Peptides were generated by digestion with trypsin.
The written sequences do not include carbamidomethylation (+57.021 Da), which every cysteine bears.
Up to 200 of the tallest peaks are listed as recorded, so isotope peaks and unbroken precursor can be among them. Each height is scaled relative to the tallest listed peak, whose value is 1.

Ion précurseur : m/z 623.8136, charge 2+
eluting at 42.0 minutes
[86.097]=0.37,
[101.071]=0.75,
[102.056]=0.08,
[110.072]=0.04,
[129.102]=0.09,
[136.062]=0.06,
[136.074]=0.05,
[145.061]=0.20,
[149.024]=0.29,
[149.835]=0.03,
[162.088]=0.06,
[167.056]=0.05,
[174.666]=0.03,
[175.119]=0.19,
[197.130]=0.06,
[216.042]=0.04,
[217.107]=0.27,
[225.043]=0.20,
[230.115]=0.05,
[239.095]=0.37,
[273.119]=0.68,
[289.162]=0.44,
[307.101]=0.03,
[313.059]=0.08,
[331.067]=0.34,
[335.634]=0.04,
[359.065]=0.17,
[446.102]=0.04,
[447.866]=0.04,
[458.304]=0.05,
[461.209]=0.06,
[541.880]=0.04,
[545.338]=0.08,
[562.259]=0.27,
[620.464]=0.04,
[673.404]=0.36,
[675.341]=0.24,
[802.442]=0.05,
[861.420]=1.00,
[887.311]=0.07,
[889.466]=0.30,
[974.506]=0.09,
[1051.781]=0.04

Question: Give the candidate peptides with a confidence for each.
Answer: SGQIWLTGDNR - near certain

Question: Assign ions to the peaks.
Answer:
y7	861.42
imm Q	101.07
b3	273.12
y2	289.16
imm L/I	86.10
y5	562.26
y6	675.34
b2	145.06
y1	175.12
y8	974.51
y4	461.21

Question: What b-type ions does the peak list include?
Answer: b2 and b3.

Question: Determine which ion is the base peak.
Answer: The ion y7 accounts for m/z 861.420: the last 7 residues (WLTGDNR), charge 1+.

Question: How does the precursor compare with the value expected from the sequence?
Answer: Error in ppm: +2.0 (calculated m/z 623.8124).